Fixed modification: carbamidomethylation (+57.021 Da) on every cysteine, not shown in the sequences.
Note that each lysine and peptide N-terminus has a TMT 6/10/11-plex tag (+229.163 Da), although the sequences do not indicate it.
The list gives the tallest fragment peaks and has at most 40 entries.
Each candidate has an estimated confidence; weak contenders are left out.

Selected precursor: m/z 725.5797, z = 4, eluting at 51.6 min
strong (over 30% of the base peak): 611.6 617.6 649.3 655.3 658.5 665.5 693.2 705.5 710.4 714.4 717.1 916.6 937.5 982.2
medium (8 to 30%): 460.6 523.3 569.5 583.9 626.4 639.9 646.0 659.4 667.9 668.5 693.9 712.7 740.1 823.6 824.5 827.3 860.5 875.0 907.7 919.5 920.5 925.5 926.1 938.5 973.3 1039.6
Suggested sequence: VQHCHYCGGSGM(+15.99)ETINTGPFVM(+15.99)R (90%)
Modifications: oxidation on M12 and oxidation on M22; Molecular formula: C118[13C]4H188N35[15N]O38S4; Theoretical neutral mass: 2898.2873 Da; Intensity explained: 44%; Backbone bonds with an ion: 8 of 22; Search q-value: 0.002; Source protein: DnaJ homolog subfamily A member 3, mitochondrial (DNAJA3, Q96EY1); Taxon: Homo sapiens; Order taken from the database: V1-G11, M12-E13, T17-G18, P19-F20, M22-R23
Annotation: 617.6 b14 3+; 714.4 y12 2+; 982.2 b15 2+; 937.5 y8; 693.2 b16 3+; 655.3 b15 3+; 916.6 b14-H2O 2+; 665.5 y5; 823.6 y7; 938.5 y8 iso1; 860.5 b21 3+; 920.5 y8-NH3; 827.3 b20 3+; 919.5 y8-H2O; 875.0 b13 2+; 925.5 b14 2+; 583.9 b13 3+; 824.5 y7 iso1

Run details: Taxonomy: Homo sapiens. Conditions of this sample: run type: fraction series; strain: Jurkat; material: cells; health: T-cell acute lymphoblastic leukemia cell line; time: 4 hours; tmt channels: vehicle (DMSO) x3, ALV1 1 µM, ALV2 1 µM; fraction: 19. Protein cleavage by trypsin. Precursors were fragmented using CID; instrument: Orbitrap Fusion Lumos. Fragment masses are of low resolution, good to about 0.5 m/z.